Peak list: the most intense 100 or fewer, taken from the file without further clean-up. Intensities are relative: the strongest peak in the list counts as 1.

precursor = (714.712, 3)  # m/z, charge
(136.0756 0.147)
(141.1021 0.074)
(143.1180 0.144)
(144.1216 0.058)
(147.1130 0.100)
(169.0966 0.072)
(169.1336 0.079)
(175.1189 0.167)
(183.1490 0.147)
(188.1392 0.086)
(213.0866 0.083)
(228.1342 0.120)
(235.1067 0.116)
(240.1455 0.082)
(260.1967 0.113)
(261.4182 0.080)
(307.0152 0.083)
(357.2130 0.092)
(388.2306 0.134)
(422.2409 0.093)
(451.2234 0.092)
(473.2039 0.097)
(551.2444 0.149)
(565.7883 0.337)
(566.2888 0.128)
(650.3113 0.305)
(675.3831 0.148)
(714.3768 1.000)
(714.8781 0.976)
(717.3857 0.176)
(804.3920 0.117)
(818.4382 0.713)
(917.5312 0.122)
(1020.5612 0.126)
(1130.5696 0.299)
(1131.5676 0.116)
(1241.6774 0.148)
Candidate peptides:
* [Carbamidomethyl]-SKYDVPGPPLNVTITDVNR [long shot, 35%]
Observed mass: 2141.114 Da
Fragment assignments: imm Y 136.0756; y1 175.1189; int LN 228.1342; y3 388.2306; int PPLN 422.2409; b8²⁺ 451.2234; b4 551.2444; b5 650.3113; y6 717.3857; b7 804.3920; y7 818.4382; y11 1241.6774

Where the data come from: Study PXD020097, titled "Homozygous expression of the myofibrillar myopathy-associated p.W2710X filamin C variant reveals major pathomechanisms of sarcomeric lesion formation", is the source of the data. Biological source: Mus musculus. Recorded for this sample: material: soleus muscle fiber sarcoplasm, laser-microdissected; extract: tryptic digest. Peptides were generated by digestion with trypsin. These spectra were measured on Q Exactive.